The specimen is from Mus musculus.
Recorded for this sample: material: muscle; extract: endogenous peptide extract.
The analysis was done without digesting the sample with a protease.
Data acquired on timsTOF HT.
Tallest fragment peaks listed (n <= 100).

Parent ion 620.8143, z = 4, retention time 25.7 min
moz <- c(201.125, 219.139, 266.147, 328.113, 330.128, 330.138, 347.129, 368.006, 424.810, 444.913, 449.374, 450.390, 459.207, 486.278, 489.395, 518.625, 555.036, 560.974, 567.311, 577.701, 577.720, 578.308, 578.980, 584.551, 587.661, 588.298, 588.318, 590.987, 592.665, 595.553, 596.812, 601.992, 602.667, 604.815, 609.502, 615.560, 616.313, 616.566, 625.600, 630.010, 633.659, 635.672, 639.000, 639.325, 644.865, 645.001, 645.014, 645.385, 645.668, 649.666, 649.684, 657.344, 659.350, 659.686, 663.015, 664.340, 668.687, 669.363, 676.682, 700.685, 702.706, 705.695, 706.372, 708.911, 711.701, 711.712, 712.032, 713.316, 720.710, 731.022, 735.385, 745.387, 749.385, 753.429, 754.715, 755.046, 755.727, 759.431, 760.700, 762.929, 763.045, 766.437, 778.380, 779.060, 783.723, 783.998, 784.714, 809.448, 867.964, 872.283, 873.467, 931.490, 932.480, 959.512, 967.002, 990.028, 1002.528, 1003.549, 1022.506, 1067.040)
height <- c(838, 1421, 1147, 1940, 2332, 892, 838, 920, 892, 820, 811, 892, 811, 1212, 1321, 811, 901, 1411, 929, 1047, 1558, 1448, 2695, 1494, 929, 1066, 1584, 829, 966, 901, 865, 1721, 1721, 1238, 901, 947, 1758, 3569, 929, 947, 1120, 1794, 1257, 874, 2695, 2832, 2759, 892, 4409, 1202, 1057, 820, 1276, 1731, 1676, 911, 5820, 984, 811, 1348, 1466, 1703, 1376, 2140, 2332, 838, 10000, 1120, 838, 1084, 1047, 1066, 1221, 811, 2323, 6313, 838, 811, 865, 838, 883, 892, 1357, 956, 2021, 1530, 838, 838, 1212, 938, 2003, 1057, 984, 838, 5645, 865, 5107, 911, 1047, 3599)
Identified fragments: 486.28 [b9(2+)] | 588.32 [b11(2+) +FG] | 644.87 [b12(2+) +I] | 708.91 [b13(2+) +K] | 809.45 [b16(2+) +GGS] | 578.31 [b17(3+) +D] | 931.49 [b18(2+) +E] | 967.00 [b19(2+) +A] | 645.00 [b19(3+)] | 1002.53 [b20(2+) +A] | 668.69 [b20(3+)] | 1067.04 [b21(2+) +E] | 711.70 [b21(3+)] | 754.72 [b22(3+) +E] | 783.72 [b23(3+) +S] | 201.13 [y2-18] | 459.21 [y4-18] | 753.43 [b7-18] | 616.31 [parent-18(4+)] | 616.57 [parent-17(4+)] | 330.13 [internal-AEE]
Best match: MLGQKGRLSFGIKGGSDEAAEESL (confidence 0.99)
Calculated monoisotopic mass: 2479.2377 Da | Mass error: -3.9 ppm | Explained intensity: 32% | Bonds covered: 12 of 23 | Protein: Svs2 protein (Semg1, Q3B802) | Species: Mus musculus | Precursor neutral mass: 2479.228 Da | Order not fixed by the main ion series: M1-S9, F10-G11, G14-S16